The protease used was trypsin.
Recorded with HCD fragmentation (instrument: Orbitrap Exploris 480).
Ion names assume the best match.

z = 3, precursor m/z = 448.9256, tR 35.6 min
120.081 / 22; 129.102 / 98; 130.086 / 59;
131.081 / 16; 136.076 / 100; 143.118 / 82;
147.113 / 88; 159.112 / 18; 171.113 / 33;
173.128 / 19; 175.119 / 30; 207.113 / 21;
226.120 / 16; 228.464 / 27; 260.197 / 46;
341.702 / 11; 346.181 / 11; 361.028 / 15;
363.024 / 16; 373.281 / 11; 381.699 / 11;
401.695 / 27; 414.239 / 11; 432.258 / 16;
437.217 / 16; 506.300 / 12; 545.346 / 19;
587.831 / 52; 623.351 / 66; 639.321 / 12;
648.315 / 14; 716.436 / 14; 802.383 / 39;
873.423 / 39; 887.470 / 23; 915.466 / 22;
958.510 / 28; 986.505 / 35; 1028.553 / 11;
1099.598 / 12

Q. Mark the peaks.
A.
147.11,y1 +K
260.20,y2 +L
373.28,y3 +I
506.30,y8++
587.83,y9++ +Y
623.35,y10++ +A
171.11,b2 +VA
129.10,y1-H2O
130.09,y1-NH3
143.12,a2
226.12,PQ internal
136.08,Imm-Y

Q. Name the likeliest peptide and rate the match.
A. VAYQREPQILK
Estimated confidence: secure
Not ruled out: none

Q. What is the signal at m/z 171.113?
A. The ion at m/z 171.113 is b2, corresponding to the first 2 residues (VA), charge 1+.

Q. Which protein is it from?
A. Nucleolar protein 6 (NOL6, Q9H6R4), residues 797 to 807.

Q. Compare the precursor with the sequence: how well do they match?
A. The error is -0.9 ppm, given a calculated m/z of 448.9260.